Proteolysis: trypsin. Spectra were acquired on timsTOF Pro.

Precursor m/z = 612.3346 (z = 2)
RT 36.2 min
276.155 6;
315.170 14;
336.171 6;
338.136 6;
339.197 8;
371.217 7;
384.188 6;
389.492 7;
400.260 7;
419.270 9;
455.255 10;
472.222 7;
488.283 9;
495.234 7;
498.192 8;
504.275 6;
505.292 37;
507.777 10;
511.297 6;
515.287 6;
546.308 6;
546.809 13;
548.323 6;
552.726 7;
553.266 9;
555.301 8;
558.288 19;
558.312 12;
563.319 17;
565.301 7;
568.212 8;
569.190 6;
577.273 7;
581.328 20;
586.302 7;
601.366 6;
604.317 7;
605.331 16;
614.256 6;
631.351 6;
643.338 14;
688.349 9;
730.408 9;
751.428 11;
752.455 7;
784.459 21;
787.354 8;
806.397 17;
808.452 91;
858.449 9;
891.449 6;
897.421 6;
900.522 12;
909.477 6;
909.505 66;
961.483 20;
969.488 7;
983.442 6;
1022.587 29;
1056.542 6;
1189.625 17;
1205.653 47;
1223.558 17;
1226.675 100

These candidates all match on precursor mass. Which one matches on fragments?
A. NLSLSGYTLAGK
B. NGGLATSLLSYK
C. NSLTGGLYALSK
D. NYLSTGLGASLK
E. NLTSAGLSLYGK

Choice C (NSLTGGLYALSK). Matches among the b and y ions: 4 for A, 0 for B, 9 for C, 1 for D and 1 for E.

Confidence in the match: 99%
Peak identities: 315.170 = b3 | 339.197 = y6-NH3++ | 400.260 = y4-H2O | 455.255 = y9++ | 546.308 = y11-H2O++ | 546.809 = y11-NH3++ | 563.319 = y5-H2O | 581.328 = y5 | 643.338 = b7 | 751.428 = y7 | 806.397 = b8 | 808.452 = y8 | 909.505 = y9 | 1022.587 = y10